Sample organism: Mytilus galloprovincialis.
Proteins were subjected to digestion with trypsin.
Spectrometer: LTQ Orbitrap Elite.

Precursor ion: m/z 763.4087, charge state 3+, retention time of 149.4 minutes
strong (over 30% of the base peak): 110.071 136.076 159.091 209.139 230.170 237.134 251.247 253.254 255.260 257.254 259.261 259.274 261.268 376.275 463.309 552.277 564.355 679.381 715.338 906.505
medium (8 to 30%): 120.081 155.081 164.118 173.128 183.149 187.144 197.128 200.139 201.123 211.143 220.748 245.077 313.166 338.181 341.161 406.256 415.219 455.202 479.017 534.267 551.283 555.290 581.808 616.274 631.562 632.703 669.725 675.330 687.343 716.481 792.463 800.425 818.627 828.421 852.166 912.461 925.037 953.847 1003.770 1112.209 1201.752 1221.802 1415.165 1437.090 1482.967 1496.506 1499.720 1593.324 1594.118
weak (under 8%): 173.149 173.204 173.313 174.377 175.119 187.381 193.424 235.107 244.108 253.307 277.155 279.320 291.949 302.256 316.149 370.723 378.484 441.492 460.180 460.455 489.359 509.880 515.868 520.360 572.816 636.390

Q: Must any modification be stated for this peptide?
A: Yes, it has a TMT 6/10/11-plex tag on K18.

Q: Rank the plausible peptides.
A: HVTVDYITLPGWNLDTSK[TMT6plex], 99%

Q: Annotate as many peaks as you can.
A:
immonium W: 159.091
y4: 679.381
cleaved tag: 230.170
b2: 237.134
a2: 209.139
immonium H: 110.071
b5: 552.277
y3: 564.355
b6: 715.338
immonium Y: 136.076
y1: 376.275
y6: 906.505
y2: 463.309
PGWN internal: 455.202
y5: 792.463
b3: 338.181
b7: 828.421
a6: 687.343
b5-H2O: 534.267
PGW internal: 341.161
a7: 800.425
VTVD internal: 415.219
TVD internal: 316.149

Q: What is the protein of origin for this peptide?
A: Adenylosuccinate synthase (MGAL_10B065893, A0A8B6BXI6), residues 175 to 192.